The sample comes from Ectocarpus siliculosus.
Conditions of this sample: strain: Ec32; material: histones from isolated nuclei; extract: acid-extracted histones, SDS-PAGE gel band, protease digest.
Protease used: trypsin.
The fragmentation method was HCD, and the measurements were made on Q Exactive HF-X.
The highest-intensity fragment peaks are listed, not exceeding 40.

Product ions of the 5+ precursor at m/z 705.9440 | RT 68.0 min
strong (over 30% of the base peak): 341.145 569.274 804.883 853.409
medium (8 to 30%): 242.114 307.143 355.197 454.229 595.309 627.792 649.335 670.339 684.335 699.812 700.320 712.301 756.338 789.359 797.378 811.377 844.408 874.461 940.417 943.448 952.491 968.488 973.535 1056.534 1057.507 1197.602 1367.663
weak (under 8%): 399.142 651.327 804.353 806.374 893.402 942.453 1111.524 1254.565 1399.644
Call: SHC(pam)IAEVEKDAIPENLPPLTADFAEDKDVC(cam)K
Confidence: tentative
Not ruled out: none
Interpreted peaks:
mz,ion
307.14,y2 +C(cam)K
649.34,y5 +KDV
893.40,y7 +ED
699.81,y12 2+
804.88,y14 2+ +PL
853.41,y15 2+ +P
569.27,y15 3+
399.14,b3 +SHC(pam)
712.30,b6 +IAE
811.38,b7 +V
940.42,b8 +E
627.79,b11 2+ +KDA
1367.66,b12 +I
684.34,b12 2+
797.38,b14 2+ +PE
844.41,y15-H2O 2+
341.15,int(PEN)
454.23,int(IPEN)
595.31,int(PPLTAD)
700.32,y12 2+ M+1